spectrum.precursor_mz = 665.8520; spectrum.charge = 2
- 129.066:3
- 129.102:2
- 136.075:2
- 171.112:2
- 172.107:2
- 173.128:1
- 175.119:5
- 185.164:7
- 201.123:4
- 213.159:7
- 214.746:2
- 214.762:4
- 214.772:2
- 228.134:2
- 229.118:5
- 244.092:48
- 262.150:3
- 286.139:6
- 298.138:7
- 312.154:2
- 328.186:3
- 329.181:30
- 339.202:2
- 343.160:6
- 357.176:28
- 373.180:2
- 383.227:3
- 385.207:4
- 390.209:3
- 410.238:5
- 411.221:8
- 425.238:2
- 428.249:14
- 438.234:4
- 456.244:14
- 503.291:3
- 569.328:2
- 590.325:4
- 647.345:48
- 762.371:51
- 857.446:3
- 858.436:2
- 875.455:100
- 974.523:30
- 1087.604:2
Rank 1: AGDLVIDGSIQSR (99%)
Mods: none | Theoretical neutral mass: 1329.6888 Da | Mass error: +0.5 ppm | Order taken from the database: A1-G2
Peak identities: [(129.066, "b_2"), (173.128, "int(SI-CO)"), (175.119, "y_1"), (185.164, "int(LV-CO)"), (201.123, "int(SI)"), (213.159, "int(LV)"), (229.118, "int(DL)"), (244.092, "b_3"), (262.150, "y_2"), (286.139, "int(GDL)"), (328.186, "int(DLV)"), (329.181, "a_4"), (357.176, "b_4"), (373.180, "y_3-NH3"), (385.207, "int(GDLV)"), (390.209, "y_3"), (428.249, "a_5"), (438.234, "y_8++"), (456.244, "b_5"), (503.291, "y_4"), (569.328, "b_6"), (590.325, "y_5"), (647.345, "y_6"), (762.371, "y_7"), (857.446, "y_8-H2O"), (858.436, "y_8-NH3"), (875.455, "y_8"), (974.523, "y_9"), (1087.604, "y_10")]

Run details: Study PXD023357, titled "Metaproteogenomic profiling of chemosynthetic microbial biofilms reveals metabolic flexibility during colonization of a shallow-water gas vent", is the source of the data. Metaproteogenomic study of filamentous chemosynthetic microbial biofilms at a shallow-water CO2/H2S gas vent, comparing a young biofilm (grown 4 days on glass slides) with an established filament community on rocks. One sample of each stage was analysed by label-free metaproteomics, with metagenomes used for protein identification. Recorded for this sample: organism: microbial mat metagenome (Epsilon- and Gammaproteobacteria); material: filamentous microbial biofilm; setting: shallow-water marine gas vent, about 3 m depth; extract: total protein, Laemmli buffer and urea, in-gel trypsin digest; method: label-free nanoLC-MS/MS, C18, Q Exactive HF, data-dependent acquisition. The peptides result from digestion with trypsin.